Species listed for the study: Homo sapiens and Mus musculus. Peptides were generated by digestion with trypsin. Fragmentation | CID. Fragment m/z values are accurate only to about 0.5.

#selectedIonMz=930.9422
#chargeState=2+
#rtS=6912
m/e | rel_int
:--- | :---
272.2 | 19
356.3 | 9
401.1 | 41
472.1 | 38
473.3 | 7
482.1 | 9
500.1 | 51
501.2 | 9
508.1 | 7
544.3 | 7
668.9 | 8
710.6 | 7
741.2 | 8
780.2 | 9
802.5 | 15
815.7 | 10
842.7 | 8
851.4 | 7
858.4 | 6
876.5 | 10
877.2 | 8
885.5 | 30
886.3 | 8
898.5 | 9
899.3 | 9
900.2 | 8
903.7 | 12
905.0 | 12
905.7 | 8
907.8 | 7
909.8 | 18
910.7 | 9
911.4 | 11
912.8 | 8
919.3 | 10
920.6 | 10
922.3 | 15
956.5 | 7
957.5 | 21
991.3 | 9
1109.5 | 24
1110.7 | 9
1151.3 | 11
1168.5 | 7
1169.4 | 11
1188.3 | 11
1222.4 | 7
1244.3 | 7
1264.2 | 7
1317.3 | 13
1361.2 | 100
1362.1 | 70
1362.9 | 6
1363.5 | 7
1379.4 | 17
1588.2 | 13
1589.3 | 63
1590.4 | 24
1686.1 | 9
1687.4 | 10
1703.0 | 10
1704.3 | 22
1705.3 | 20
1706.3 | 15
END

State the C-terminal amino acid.
Arginine (R).

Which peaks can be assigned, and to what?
[(741.2, "y5"), (991.3, "y7"), (1151.3, "y8"), (1264.2, "y9"), (1361.2, "y10"), (401.1, "b2"), (500.1, "b3"), (957.5, "b7"), (1379.4, "b10"), (472.1, "a3"), (482.1, "y3 or b3-H2O"), (501.2, "b3 13C"), (1362.1, "y10 13C")]

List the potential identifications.
1) (tmt)-GNVPLC(cam)SYC(cam)VFC(cam)R, high, 99%

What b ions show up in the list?
b2, b3, b7 and b10.

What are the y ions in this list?
y5, y7, y8, y9 and y10.